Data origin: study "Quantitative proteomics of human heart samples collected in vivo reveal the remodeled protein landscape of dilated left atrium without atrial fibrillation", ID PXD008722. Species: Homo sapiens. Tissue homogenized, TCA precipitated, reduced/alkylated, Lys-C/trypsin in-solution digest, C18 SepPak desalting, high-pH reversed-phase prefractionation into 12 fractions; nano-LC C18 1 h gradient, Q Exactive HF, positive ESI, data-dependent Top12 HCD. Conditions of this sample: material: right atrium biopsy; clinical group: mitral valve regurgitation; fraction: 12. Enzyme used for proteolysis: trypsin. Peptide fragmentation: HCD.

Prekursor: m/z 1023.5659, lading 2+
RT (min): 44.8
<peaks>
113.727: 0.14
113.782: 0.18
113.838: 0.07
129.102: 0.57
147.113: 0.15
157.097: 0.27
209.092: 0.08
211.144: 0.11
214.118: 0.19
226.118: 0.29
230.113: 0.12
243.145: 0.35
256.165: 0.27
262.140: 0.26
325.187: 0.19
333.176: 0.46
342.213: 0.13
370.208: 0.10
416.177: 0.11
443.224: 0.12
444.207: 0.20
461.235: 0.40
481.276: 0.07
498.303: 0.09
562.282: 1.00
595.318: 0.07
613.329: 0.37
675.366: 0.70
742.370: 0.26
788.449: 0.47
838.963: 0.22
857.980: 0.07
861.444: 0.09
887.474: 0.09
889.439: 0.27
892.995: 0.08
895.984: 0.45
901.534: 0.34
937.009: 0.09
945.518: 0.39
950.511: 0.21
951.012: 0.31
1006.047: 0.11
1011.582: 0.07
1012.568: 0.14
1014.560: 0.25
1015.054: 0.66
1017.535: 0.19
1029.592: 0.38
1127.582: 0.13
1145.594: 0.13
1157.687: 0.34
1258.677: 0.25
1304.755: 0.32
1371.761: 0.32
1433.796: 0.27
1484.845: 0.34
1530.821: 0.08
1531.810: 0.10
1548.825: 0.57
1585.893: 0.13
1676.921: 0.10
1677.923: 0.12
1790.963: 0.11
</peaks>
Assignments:
ion	m/z
y1 +K	147.11
y2 +D	262.14
y3 +A	333.18
y4 +Q	461.24
y5 +T	562.28
y6 +L	675.37
y7 +L	788.45
y8 +L	901.53
y9 +Q	1029.59
y10 +K	1157.69
y11 +F	1304.76
y12 +E	1433.80
y13 +D	1548.83
y14 +K	1676.92
y14²⁺	838.96
y15 +N	1790.96
y15²⁺	895.98
y16²⁺ +V	945.52
b2 +GV	157.10
b3 +V	256.17
b4 +N	370.21
b5 +K	498.30
b6 +D	613.33
b7 +E	742.37
b8 +F	889.44
b9 +K	1017.54
b10 +Q	1145.59
b11 +L	1258.68
b12 +L	1371.76
b13 +L	1484.85
b14 +T	1585.89
b16²⁺ +QA	893.00
b17²⁺ +D	950.51
y4-H2O	443.22
y4-NH3	444.21
y9-H2O	1011.58
y9-NH3	1012.57
y13-H2O	1530.82
y13-NH3	1531.81
y15-NH3²⁺	887.47
y16-NH3²⁺	937.01
b5-NH3	481.28
b6-H2O	595.32
b10-H2O	1127.58
a2	129.10
a4	342.21
a8	861.44
precursor-H2O²⁺	1014.56
precursor-NH3²⁺	1015.05
VN internal	214.12
TQ internal	230.11
NK internal	243.15
TQAD internal	416.18
b17²⁺ isotope	951.01
y14 isotope	1677.92
Best hit: GVVNKDEFKQLLLTQADK [near certain, 99%]
Molecular formula: C91H152N24O29
Taxon: Homo sapiens